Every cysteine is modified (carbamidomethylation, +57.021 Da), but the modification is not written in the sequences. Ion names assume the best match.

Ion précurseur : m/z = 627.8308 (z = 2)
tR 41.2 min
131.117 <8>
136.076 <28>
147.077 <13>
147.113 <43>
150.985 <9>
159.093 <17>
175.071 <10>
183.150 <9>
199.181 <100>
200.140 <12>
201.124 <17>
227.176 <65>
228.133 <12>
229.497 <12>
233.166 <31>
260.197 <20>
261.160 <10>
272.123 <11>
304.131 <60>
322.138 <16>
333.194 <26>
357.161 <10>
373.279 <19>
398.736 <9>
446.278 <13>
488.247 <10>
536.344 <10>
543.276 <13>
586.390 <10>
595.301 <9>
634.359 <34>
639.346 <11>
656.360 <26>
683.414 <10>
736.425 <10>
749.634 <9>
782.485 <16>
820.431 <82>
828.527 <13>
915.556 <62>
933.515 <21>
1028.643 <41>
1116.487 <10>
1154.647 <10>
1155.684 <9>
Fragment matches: y1 at 147.113, y2 at 333.194, y3 at 446.278, y5 at 634.359, y6 at 820.431, y7 at 933.515, b2 at 175.071, b3 at 322.138, b3-H2O at 304.131, a2 at 147.077, immonium W at 159.093
Likeliest peptide: SSFLWSTLWK
Confidence: near certain, 99%
Other possibilities: n/a
Molecular formula: C62H87N13O15
Matched intensity: 34%
Bonds covered: 7 of 9
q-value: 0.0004
Order not fixed by the main ion series: S6-T7
Further peaks fit a co-eluting peptide: VGDSIVFYLIK [z=2] - y2 at 260.197, b3 at 272.123, y3 at 373.279, y4 at 536.344, y5 at 683.414, y6 at 782.485, y10 at 1154.647

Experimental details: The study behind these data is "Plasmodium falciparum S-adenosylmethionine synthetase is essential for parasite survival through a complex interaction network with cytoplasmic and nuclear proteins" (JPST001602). Recorded for this sample: organism: Plasmodium falciparum; strain: NF54; extract: streptavidin pull-down of biotinylated proteins; method: nanoLC-MS/MS Orbitrap Exploris 480 DDA positive mode. Enzymatic digestion was performed using trypsin. Precursors were fragmented using HCD.